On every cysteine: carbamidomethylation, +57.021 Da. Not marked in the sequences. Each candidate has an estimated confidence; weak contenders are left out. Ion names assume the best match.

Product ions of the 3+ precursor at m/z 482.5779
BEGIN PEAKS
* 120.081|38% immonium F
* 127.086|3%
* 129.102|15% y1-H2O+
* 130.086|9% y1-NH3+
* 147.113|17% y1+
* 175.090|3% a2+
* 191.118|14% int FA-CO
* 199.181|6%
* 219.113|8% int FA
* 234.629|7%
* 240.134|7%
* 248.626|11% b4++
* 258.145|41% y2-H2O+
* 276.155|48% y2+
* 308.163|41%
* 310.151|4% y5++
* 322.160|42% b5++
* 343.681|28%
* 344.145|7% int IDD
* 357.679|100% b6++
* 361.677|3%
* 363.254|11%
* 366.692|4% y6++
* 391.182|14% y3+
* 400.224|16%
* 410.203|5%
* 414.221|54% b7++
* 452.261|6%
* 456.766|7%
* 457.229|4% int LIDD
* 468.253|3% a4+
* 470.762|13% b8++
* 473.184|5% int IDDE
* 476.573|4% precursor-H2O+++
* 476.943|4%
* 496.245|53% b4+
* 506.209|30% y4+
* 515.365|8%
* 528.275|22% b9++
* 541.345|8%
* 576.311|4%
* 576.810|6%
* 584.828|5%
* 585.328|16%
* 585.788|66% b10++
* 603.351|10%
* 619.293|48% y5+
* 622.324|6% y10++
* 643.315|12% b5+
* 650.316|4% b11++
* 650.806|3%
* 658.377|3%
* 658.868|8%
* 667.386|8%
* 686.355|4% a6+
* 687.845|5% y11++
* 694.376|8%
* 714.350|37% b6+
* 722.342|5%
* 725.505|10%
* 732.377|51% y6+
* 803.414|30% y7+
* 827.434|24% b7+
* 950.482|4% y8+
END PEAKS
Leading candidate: AMRHFALIDDEK, very strong, 99%
Mods: none
Precursor error: -1.0 ppm
Share of listed intensity explained: 78%
Bond coverage: 10 of 11
Precursor neutral mass: 1444.712 Da

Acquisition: Experimental condition: run type: standard. The fragments were produced by HCD. No biological sample was used; the peptides were synthesised.